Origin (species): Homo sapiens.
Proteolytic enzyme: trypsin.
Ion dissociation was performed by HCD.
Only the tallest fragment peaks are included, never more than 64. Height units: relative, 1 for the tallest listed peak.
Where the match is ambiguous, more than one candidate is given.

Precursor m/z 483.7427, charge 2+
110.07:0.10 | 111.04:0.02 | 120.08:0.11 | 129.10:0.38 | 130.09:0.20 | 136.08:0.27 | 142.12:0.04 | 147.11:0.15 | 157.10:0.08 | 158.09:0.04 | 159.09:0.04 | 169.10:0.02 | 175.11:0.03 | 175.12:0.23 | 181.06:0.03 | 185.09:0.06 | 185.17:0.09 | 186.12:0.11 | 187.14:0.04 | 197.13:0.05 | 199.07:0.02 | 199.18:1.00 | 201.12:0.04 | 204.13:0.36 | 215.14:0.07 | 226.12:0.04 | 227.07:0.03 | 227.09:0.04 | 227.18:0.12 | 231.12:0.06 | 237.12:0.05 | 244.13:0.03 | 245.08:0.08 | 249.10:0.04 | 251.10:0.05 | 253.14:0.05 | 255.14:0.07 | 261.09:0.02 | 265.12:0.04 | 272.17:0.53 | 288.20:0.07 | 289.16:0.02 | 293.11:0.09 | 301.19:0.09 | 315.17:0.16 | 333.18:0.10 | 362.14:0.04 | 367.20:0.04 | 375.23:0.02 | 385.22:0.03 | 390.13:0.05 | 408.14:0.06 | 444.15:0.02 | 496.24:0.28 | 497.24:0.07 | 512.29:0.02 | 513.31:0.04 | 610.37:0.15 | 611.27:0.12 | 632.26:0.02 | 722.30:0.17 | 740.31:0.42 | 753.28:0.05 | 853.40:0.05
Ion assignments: 147.11: y1 +K, 204.13: y2 +G, 333.18: y3 +E, 496.24: y4 +Y, 611.27: y5 +D, 740.31: y6 +E, 853.40: y7 +I, 227.18: b2 +LI, 129.10: y1-H2O, 130.09: y1-NH3, 186.12: y2-H2O, 315.17: y3-H2O, 722.30: y6-H2O, 199.18: a2, 227.07: ED-H2O internal, 245.08: ED internal, 265.12: YE-CO internal, 293.11: YE internal, 390.13: EDY-H2O internal, 408.14: EDY internal, 136.08: imm(Y)
Call: LIEDYEGK (almost certain, 99%)
Formula: C43H67N9O16 | Theoretical neutral mass: 965.4706 Da | Precursor error: +0.3 ppm | Bonds covered: 7 of 7 | Order taken from the database: none